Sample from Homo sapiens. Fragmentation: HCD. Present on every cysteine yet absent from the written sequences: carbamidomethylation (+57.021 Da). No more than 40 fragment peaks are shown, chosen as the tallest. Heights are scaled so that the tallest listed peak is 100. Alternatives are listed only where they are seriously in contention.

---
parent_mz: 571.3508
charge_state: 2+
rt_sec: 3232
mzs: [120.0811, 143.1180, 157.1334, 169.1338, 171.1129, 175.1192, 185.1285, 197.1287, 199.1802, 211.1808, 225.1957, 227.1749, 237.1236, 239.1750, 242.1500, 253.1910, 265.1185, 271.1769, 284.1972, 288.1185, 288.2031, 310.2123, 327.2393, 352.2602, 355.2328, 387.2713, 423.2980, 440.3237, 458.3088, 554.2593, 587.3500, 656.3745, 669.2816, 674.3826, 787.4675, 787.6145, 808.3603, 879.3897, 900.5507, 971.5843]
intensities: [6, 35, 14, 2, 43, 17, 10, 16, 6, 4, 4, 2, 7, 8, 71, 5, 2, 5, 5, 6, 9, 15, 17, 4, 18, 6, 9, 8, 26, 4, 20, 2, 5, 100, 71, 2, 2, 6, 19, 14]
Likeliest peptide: GLALLSEAVLR (confident, 99%)
Formula: C51H92N14O15
Theoretical neutral mass: 1140.6867 Da
Error: +0.3 ppm
Matched intensity: 82%
Organism: Homo sapiens
Observed mass: 1140.687 Da
Order not fixed by the main ion series: G1-L2
What each peak is: 143.1180 a2, 157.1334 internal LA-CO, 171.1129 b2, 175.1192 y1, 185.1285 internal LA, 199.1802 internal LL-CO, 227.1749 internal LL, 242.1500 b3, 271.1769 y2-NH3, 284.1972 internal AVL, 288.1185 internal SEA, 288.2031 y2, 327.2393 a4, 355.2328 b4, 387.2713 y3, 458.3088 y4, 587.3500 y5, 656.3745 y6-H2O, 674.3826 y6, 787.4675 y7, 900.5507 y8, 971.5843 y9